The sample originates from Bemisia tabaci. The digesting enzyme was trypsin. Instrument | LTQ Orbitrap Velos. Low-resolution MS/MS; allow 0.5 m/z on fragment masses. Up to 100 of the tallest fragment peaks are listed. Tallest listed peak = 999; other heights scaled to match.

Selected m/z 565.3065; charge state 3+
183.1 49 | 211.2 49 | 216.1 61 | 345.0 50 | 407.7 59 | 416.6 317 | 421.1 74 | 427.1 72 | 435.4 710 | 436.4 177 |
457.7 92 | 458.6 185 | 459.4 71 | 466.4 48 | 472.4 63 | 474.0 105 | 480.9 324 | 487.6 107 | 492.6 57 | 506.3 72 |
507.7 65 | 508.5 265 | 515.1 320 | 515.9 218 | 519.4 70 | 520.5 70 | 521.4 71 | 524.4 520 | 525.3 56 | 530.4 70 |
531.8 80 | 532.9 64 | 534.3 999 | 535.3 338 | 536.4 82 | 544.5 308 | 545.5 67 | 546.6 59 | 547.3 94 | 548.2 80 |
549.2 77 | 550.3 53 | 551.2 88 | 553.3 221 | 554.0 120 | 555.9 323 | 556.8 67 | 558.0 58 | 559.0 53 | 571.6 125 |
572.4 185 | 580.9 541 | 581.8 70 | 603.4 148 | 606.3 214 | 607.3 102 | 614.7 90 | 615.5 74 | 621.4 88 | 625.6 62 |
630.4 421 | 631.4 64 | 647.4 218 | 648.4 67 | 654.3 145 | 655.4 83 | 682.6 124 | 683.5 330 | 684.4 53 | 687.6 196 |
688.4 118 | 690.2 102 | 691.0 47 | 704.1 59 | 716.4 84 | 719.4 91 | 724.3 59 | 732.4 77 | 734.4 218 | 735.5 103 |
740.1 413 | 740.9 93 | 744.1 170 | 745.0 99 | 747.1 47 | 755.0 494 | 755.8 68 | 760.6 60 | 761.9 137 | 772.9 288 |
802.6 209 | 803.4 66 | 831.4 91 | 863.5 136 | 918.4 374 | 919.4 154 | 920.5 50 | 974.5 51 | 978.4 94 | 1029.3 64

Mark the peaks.
  534.3 y4
  435.4 y3
  580.9 b10²⁺
  524.4 b9²⁺
  630.4 b11²⁺
  740.1 y12²⁺
  535.3 y4 M+1
  683.5 y11²⁺
  480.9 b8²⁺
  416.6 b7²⁺
  734.4 y6
  647.4 y5
  436.4 y3 M+1
  603.4 b5
  863.5 y7
  735.5 y6 M+1
  978.4 y8
  831.4 b7
  614.7 y10²⁺
  621.4 b11-H2O²⁺
  716.4 b6
  648.4 y5 M+1
  216.1 b2
  760.6 b13²⁺
  704.1 b12²⁺
  466.4 b4

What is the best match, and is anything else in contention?
TNLHHIDESLVFLR, secure

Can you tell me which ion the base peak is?
The peak at m/z 534.3 is the ion y4, which here means the last 4 residues (VFLR), charge 1+.

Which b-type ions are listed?
b2, b4, b5, b6, b7, b8, b9, b10, b11, b12 and b13.